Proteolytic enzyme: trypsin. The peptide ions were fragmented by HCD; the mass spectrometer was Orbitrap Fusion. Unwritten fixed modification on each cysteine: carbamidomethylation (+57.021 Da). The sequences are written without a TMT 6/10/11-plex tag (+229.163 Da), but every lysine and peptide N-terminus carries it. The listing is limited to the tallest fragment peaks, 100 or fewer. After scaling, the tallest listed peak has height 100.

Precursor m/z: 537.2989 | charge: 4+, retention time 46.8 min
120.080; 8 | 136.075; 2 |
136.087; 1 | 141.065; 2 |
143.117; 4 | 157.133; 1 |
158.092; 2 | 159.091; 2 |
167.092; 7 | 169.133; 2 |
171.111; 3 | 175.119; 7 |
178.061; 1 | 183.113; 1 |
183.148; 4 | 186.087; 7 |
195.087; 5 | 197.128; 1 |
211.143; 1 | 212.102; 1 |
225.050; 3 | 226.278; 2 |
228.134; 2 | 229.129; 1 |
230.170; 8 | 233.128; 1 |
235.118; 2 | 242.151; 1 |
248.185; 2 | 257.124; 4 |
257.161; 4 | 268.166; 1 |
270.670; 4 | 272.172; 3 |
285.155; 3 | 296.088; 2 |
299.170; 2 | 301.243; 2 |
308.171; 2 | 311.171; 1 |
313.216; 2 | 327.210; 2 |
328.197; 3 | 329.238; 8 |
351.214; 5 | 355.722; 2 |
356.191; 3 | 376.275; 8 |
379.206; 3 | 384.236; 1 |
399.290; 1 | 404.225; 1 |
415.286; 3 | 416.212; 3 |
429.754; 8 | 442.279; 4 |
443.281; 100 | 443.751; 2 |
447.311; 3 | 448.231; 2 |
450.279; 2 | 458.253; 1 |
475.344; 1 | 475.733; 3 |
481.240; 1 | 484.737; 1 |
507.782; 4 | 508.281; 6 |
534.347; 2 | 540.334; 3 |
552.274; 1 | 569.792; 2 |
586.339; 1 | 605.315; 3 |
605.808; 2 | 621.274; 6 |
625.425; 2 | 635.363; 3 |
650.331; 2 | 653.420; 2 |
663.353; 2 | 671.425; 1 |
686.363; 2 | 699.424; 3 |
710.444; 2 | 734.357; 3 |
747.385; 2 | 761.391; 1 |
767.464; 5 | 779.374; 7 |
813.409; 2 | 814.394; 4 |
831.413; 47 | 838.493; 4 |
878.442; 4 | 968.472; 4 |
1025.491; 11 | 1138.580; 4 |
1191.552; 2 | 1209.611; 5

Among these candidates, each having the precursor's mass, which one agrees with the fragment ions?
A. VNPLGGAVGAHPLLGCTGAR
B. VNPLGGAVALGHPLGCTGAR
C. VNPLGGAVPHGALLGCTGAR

Final answer: B, VNPLGGAVALGHPLGCTGAR. Ion matches (b and y): 14 for A, 21 for B and 15 for C.

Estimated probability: 99%
Peaks accounted for: 143.117 is internal LG-CO, 158.092 is y1-NH3, 167.092 is internal GH-CO, 171.111 is internal LG, 175.119 is y1, 183.148 is internal PL-CO, 186.087 is internal GGA, 195.087 is internal GH, 211.143 is internal PL, 212.102 is internal NP, 228.134 is internal LGG, 229.129 is y2-NH3, 230.170 is intact tag, 235.118 is internal HP, 242.151 is internal AVA, 268.166 is internal PLG, 285.155 is internal GGAV, 299.170 is internal LGGA, 301.243 is a1, 308.171 is internal LGH, 329.238 is b1, 379.206 is internal ALGH, 404.225 is y4, 415.286 is a2, 416.212 is y8++, 443.281 is b2, 475.733 is y9-H2O++, 484.737 is y9++, 540.334 is b3, 569.792 is y11++, 605.315 is y12++, 621.274 is y6, 625.425 is a4, 653.420 is b4, 710.444 is b5, 734.357 is y7, 747.385 is y16++, 767.464 is b6, 813.409 is y8-H2O, 814.394 is y8-NH3, 831.413 is y8, 838.493 is b7, 968.472 is y9, 1025.491 is y10, 1138.580 is y11, 1209.611 is y12